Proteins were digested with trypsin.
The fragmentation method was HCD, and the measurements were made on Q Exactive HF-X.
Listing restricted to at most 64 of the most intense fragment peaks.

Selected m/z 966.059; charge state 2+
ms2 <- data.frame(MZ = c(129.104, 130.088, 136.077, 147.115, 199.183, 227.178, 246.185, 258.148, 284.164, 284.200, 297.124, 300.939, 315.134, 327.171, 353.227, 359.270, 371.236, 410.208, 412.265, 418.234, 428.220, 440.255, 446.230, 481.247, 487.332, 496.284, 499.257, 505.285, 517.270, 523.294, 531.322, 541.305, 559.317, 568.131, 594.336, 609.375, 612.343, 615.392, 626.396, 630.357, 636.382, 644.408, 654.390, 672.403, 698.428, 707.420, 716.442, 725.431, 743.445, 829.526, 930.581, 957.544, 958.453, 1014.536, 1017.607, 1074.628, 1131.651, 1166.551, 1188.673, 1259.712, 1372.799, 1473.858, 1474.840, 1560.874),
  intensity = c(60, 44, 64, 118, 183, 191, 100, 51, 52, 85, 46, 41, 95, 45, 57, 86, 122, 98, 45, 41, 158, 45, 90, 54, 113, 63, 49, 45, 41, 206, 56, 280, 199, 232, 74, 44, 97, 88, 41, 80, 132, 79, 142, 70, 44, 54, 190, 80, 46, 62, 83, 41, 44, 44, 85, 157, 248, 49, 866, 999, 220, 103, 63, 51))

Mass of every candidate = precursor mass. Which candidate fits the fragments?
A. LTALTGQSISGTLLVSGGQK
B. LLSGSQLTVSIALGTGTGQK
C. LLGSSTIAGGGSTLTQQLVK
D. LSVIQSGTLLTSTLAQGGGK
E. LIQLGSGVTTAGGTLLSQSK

C, that is, LLGSSTIAGGGSTLTQQLVK. Count the b and y ions that match: 1 for A, 5 for B, 20 for C, 4 for D and 2 for E.

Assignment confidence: 0.99
Peak annotations: y1-18 (129.104); y1-17 (130.088); y1 (147.115); a2 (199.183); b2 (227.178); y2 (246.185); int. LGS (258.148); b3 (284.200); b4-18 (353.227); y3 (359.270); b4 (371.236); b5-18 (440.255); y4 (487.332); a6 (531.322); b6-18 (541.305); b6 (559.317); y5 (615.392); y13(2+) (630.357); a7 (644.408); b7-18 (654.390); b7 (672.403); y6-18 (698.428); y6 (716.442); b8-18 (725.431); b8 (743.445); y7 (829.526); y8 (930.581); prec-17(2+) (957.544); y9 (1017.607); y10 (1074.628); y11 (1131.651); y12 (1188.673); y13 (1259.712); y14 (1372.799); y15 (1473.858); y16 (1560.874)